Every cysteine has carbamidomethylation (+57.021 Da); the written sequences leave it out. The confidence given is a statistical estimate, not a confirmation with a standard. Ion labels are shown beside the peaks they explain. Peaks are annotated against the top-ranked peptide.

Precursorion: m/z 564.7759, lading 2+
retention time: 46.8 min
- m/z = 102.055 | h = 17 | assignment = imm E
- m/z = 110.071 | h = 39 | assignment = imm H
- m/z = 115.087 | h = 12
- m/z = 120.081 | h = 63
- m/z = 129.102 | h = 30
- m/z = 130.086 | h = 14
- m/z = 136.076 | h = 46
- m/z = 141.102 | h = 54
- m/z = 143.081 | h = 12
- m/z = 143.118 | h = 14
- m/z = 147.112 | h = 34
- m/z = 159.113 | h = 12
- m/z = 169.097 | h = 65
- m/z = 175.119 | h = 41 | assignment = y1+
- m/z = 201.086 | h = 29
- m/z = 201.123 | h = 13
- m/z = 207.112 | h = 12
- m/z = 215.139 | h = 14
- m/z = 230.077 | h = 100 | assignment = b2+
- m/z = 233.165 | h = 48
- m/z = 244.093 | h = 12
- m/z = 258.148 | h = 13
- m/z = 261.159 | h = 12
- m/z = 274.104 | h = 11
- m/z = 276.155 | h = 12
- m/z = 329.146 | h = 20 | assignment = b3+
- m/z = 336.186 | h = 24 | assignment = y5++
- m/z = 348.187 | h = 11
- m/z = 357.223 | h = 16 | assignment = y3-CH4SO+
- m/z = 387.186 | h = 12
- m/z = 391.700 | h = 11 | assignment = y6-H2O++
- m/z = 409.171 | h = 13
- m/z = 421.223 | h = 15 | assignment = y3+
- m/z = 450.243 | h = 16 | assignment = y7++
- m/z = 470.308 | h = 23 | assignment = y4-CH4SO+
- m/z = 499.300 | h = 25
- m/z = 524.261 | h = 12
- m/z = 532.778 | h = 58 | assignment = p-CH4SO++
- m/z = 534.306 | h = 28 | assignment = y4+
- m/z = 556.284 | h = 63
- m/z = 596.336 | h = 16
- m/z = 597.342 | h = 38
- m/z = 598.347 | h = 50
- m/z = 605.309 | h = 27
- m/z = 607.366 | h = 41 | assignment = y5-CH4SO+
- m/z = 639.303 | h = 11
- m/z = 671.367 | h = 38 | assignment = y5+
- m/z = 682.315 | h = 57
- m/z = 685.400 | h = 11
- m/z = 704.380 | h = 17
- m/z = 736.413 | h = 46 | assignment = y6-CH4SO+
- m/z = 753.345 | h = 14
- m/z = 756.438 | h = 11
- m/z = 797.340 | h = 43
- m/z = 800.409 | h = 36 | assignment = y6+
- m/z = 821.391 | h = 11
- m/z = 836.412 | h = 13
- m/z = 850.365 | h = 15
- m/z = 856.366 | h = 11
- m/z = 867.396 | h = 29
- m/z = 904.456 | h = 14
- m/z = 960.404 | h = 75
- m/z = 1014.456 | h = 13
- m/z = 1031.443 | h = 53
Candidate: DNVEHLVM(+15.99)R (confident)
PTMs: oxidation on M8; Calculated monoisotopic mass: 1127.5393 Da; Explained intensity: 32%; Backbone bonds with an ion: 6 of 8; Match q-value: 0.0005; Order taken from the database: D1-N2, V7-M8

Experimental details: Proteins were proteolysed with trypsin. The experiment used HCD for fragmentation.